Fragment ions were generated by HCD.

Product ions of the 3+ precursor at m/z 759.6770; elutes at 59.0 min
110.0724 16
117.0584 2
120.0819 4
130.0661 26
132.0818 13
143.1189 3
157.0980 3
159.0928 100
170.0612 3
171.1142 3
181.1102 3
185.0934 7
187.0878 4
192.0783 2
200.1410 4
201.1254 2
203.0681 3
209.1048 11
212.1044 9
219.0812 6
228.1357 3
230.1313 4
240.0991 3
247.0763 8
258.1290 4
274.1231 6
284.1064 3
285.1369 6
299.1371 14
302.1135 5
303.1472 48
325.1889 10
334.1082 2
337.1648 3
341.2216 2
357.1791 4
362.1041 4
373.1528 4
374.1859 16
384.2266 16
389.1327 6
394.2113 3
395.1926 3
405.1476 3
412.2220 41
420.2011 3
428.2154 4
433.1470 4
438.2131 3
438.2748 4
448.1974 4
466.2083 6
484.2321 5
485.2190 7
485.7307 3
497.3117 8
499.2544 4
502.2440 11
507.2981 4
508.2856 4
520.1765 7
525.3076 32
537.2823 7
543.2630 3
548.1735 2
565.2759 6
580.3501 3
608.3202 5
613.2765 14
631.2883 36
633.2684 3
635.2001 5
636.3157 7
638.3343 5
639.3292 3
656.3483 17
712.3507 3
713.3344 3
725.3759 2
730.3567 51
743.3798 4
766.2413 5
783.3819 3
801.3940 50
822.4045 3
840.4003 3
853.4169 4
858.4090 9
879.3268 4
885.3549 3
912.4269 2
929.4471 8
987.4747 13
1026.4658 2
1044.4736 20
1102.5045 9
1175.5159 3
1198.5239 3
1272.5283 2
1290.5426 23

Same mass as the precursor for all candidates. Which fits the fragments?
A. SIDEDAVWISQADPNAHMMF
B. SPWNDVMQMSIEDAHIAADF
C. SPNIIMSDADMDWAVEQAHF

Candidate C. Matched b and y fragment ions: 1 for A, 3 for B and 19 for C.

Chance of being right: 99%
Fragment assignments: {"imm(H)": 110.07, "imm(F)": 120.08, "internal AV-CO": 143.12, "a2": 157.10, "imm(W)": 159.09, "internal AV": 171.11, "internal AH-CO": 181.11, "b2": 185.09, "internal NI-CO": 200.14, "internal SD": 203.07, "internal AH": 209.10, "internal PN": 212.10, "internal MS": 219.08, "internal NI": 228.14, "internal DM": 247.08, "internal DW-CO": 274.12, "y2-H2O": 285.14, "b3": 299.14, "internal DW": 302.11, "y2": 303.15, "internal PNI": 325.19, "internal MSD": 334.11, "internal QAH": 337.16, "internal NII": 341.22, "internal VEQ": 357.18, "internal DMD": 362.10, "internal DWA": 373.15, "y3": 374.19, "a4": 384.23, "internal SDAD": 389.13, "b4-H2O": 394.21, "b4-NH3": 395.19, "internal MSDA": 405.15, "b4": 412.22, "internal AVEQ": 428.22, "internal PNII": 438.27, "internal EQAH": 466.21, "y4-H2O": 484.23, "y4-NH3": 485.22, "y8-NH3²⁺": 485.73, "a5": 497.31, "y4": 502.24, "b5-H2O": 507.30, "b5-NH3": 508.29, "b5": 525.31, "y5-H2O": 613.28, "y5": 631.29, "b6-H2O": 638.33, "b6": 656.35, "y6-H2O": 712.35, "y6-NH3": 713.33, "b7-H2O": 725.38, "y6": 730.36, "b7": 743.38, "y7-H2O": 783.38, "y7": 801.39, "b8-H2O": 840.40, "b8": 858.41, "b9-NH3": 912.43, "b9": 929.45, "y8": 987.47, "b10-H2O": 1026.47, "b10": 1044.47, "y9": 1102.50, "b11": 1175.52, "b12-H2O": 1272.53, "b12": 1290.54}